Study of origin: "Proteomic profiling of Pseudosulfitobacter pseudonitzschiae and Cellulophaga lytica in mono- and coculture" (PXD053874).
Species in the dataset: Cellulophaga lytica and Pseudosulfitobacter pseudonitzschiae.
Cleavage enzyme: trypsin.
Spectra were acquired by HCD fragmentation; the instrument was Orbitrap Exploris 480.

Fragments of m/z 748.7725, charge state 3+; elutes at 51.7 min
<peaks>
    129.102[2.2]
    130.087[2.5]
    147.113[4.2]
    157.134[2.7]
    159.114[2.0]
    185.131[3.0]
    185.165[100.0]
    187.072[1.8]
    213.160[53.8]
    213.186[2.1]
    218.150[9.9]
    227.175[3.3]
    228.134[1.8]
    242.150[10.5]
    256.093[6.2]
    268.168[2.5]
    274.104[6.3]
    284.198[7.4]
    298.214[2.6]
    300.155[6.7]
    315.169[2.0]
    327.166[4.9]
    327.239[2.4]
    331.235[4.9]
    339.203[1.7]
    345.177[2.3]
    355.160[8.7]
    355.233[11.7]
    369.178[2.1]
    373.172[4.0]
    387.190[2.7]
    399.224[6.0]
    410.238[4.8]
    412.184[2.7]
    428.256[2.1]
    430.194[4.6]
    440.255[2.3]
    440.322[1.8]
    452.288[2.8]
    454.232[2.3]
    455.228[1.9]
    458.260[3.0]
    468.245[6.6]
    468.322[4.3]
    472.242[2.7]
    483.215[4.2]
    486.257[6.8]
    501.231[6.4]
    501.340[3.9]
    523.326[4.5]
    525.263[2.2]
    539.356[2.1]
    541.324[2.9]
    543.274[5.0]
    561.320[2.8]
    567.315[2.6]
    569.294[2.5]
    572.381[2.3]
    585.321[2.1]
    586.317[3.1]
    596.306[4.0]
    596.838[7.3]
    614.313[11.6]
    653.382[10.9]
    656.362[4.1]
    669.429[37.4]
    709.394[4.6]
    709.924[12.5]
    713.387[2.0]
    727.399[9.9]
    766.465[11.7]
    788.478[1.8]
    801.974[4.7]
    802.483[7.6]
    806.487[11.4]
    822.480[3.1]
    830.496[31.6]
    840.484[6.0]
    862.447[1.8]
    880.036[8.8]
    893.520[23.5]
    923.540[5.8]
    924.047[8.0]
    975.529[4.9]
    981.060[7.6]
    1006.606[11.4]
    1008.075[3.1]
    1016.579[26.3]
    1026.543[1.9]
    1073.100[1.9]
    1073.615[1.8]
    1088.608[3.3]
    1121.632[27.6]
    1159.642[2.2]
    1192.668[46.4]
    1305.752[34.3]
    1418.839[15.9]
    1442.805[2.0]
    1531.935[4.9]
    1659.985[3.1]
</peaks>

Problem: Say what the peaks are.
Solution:
y1	147.113
y2	218.150
y3	331.235
y5	501.340
y6	572.381
y7	669.429
y8	806.487
y9	893.520
y10	1006.606
y11	1121.632
y11^2+	561.320
y12	1192.668
y12^2+	596.838
y13	1305.752
y13^2+	653.382
y14	1418.839
y14^2+	709.924
y15	1531.935
y15^2+	766.465
y17	1659.985
y17^2+	830.496
y18^2+	880.036
y19^2+	923.540
y20^2+	981.060
y21^2+	1016.579
b2	213.160
b3	284.198
b4	399.224
b5	486.257
b6	585.321
b8	713.387
y1-H2O	129.102
y1-NH3	130.087
b5-H2O	468.245
b6-H2O	567.315
a2	185.165
a5	458.260
internal AD	187.072
internal LL	227.175
internal VGA	228.134
internal GAL	242.150
internal ADS-H2O	256.093
internal ADS	274.104
internal ALL	298.214
internal IAD	300.155
internal SVGA	315.169
internal PAGL	339.203
internal GALL	355.233
internal ADSV	373.172
internal IADS	387.190
internal PAGLI	452.288
internal PAGLIA	523.326
y19^2+ isotope	924.047

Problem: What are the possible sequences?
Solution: VIADSVGALLLADISHPAGLIAK
Confidence: confident

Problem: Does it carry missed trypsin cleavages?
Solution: The peptide contains none.

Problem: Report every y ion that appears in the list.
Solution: y1, y2, y3, y5, y6, y7, y8, y9, y10, y11, y12, y13, y14, y15, y17, y18, y19, y20 and y21.